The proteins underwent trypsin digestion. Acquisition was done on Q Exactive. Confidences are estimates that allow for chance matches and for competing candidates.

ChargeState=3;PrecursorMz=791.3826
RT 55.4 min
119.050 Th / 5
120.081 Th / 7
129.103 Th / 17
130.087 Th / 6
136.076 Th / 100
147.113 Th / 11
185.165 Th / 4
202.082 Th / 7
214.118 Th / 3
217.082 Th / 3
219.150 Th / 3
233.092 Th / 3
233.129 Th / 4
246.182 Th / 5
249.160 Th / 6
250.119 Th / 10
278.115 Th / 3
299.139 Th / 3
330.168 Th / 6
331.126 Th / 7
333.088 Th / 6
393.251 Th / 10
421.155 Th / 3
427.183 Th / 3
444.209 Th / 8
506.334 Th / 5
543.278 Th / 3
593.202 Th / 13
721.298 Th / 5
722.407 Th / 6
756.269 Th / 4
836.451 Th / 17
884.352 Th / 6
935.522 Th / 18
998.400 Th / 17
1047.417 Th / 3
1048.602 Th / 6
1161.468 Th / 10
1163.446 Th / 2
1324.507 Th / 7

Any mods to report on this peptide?
Yes. Mods: carbamidomethylation on C6.

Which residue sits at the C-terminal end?
Lysine, written K.

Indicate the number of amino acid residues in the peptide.
The peptide is 19 residues long.

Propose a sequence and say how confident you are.
NYKPYC(cam)GDYYIVNSELFVK
ID confidence: very high
Next best: n/a

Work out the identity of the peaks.
y1 = 147.11 | y2 = 246.18 | y3 = 393.25 | y4 = 506.33 | y6 = 722.41 | y7 = 836.45 | y8 = 935.52 | y9 = 1048.60 | b2 = 278.12 | b8 = 998.40 | b9 = 1161.47 | y1-H2O = 129.10 | y1-NH3 = 130.09 | a2 = 250.12 | int(NS) = 202.08 | int(VN) = 214.12 | int(SE) = 217.08 | int(SEL) = 330.17 | int(NSE) = 331.13 | int(C(cam)GD) = 333.09 | int(PYC(cam)) = 421.16 | int(NSEL) = 444.21 | int(PYC(cam)GD) = 593.20 | int(PYC(cam)GDY) = 756.27 | imm F = 120.08 | imm Y = 136.08

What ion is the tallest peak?
You are looking at imm Y at m/z 136.076, which corresponds to the immonium ion of tyrosine.

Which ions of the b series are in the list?
b2, b8 and b9.